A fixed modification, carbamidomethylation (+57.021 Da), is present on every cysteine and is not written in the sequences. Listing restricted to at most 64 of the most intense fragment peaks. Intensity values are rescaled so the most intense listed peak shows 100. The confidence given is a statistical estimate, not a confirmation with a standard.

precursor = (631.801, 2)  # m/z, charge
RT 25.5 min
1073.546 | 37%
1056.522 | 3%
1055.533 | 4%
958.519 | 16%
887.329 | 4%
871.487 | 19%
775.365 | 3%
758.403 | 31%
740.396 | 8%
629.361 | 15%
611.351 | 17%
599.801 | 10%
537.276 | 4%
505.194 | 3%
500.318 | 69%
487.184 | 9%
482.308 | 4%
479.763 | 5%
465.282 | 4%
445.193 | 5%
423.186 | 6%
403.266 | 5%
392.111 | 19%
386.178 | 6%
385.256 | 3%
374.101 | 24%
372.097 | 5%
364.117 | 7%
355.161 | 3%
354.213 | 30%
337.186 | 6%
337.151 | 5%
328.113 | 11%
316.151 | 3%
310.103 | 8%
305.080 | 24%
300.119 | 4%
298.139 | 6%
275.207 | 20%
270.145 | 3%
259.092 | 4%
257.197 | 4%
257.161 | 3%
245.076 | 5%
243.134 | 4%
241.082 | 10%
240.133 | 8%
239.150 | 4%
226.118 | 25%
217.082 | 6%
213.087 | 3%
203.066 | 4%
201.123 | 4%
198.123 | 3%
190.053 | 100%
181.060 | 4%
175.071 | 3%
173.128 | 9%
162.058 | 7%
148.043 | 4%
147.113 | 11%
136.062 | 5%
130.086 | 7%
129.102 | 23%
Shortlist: {"[Acetyl]-M[Oxidation]DSLEEPQKK": 0.99}
Modifications: acetylation on the N-terminus and oxidation on M1
Chemical formula: C52H87N13O21S
Theoretical neutral mass: 1261.5860 Da
Explained intensity: 88%
Neutral mass: 1261.587 Da
Order not shown by the fragments: none
Assigned peaks: 129.102 = y1-H2O, 130.086 = y1-NH3, 147.113 = y1, 162.058 = a1, 173.128 = internal SL-CO, 175.071 = internal DS-CO, 190.053 = b1, 198.123 = internal PQ-CO, 201.123 = internal SL, 203.066 = internal DS, 226.118 = internal PQ, 241.082 = b2-CH4SO, 243.134 = internal LE, 257.161 = internal QK, 257.197 = y2-H2O, 259.092 = internal EE, 275.207 = y2, 298.139 = internal DSL-H2O, 305.080 = b2, 316.151 = internal DSL, 328.113 = b3-CH4SO, 337.151 = internal EPQ-H2O, 354.213 = internal PQK, 355.161 = internal EPQ, 364.117 = a3, 374.101 = b3-H2O, 385.256 = y3-H2O, 392.111 = b3, 403.266 = y3, 445.193 = internal DSLE, 479.763 = y8²⁺, 482.308 = y4-H2O, 487.184 = b4-H2O, 500.318 = y4, 505.194 = b4, 537.276 = y9²⁺, 599.801 = precursor-CH4SO²⁺, 611.351 = y5-H2O, 629.361 = y5, 740.396 = y6-H2O, 758.403 = y6, 871.487 = y7, 958.519 = y8, 1055.533 = y9-H2O, 1056.522 = y9-NH3, 1073.546 = y9

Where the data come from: The sample originates from Homo sapiens. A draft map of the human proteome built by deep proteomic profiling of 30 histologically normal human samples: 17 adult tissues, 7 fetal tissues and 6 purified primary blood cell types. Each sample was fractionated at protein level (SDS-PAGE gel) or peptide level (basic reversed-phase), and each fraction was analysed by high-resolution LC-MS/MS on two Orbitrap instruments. Recorded for this sample: clinical group: histologically normal; time: adult; material: B cells; extract: basic reversed-phase peptide fractionation; method: basic reversed-phase fractionation, LTQ Orbitrap Elite; fraction: 09. Digestion: trypsin. Fragment ions were generated by HCD.